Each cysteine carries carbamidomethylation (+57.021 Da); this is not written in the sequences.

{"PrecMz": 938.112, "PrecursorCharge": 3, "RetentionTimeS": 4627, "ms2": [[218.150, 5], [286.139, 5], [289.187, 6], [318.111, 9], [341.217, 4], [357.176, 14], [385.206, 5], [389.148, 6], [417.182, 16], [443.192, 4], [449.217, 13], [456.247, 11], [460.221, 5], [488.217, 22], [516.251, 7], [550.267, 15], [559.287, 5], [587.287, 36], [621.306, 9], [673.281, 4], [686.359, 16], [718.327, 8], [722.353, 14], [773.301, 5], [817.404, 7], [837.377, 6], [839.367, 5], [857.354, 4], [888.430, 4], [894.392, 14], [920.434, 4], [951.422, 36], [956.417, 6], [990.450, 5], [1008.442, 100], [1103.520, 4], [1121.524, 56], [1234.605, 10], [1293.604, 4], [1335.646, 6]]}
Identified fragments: 218.150 = y2+ +AK, 289.187 = y3+ +A, 449.217 = y4+ +C, 550.267 = y5+ +T, 621.306 = y6+ +A, 722.353 = y7+ +T, 837.377 = y8+ +D, 894.392 = y9+ +G, 951.422 = y10+ +G, 1008.442 = y11+ +G, 1121.524 = y12+ +I, 1234.605 = y13+ +I, 1335.646 = y14+ +T, 417.182 = b4+, 488.217 = b5+ +A, 587.287 = b6+ +V, 686.359 = b7+ +V, 817.404 = b8+ +M, 888.430 = b9+ +A, 1103.520 = y12-H2O+, 460.221 = a5+, 559.287 = a6+, 286.139 = DAV internal, 318.111 = MDA internal, 341.217 = IIGG internal, 385.206 = DAVV internal
ID: AVMDAVVMATENGSTTIIGGGDTATCAAK (very high)
PTMs: only the fixed ones | Molecular formula: C114H194N32O44S3 | Theoretical neutral mass: 2811.3089 Da | Backbone bonds with an ion: 19 of 28 | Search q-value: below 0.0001 | Organism: Dreissena polymorpha | Residues whose order the peaks leave open: A1-D4, T10-T15, A28-K29

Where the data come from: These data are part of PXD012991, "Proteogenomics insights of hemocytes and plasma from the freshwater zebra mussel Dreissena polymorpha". Biological source: Dreissena polymorpha. Proteins were proteolysed with trypsin. The data come from Q Exactive.